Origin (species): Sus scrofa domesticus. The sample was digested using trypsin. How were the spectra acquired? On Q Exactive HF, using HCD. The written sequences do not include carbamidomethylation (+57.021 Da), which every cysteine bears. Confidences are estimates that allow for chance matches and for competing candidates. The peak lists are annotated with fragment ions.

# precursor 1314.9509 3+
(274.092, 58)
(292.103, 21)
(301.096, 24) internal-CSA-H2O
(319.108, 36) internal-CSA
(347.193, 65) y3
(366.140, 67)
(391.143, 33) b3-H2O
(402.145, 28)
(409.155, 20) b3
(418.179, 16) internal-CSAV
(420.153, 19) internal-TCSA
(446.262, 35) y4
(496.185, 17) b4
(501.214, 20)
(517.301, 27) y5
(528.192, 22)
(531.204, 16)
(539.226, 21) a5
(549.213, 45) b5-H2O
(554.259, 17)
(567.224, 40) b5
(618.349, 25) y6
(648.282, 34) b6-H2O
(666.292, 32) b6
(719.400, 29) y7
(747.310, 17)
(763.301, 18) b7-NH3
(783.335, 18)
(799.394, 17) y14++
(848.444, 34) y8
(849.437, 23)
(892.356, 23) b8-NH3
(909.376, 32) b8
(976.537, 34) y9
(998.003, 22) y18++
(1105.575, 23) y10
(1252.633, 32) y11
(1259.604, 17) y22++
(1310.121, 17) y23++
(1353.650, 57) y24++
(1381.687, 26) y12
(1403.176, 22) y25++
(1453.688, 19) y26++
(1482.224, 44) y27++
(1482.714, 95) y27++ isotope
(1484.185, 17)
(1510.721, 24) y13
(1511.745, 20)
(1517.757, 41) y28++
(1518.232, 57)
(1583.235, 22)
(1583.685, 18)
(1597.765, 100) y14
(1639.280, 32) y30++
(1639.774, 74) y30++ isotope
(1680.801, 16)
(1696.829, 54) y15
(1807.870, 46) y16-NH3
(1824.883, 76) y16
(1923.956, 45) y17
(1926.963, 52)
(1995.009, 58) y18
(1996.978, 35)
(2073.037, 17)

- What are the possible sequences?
  #1 FTCSAVNEAGTVSTSCYLAVQVSEEFEKETTAVAEK	0.99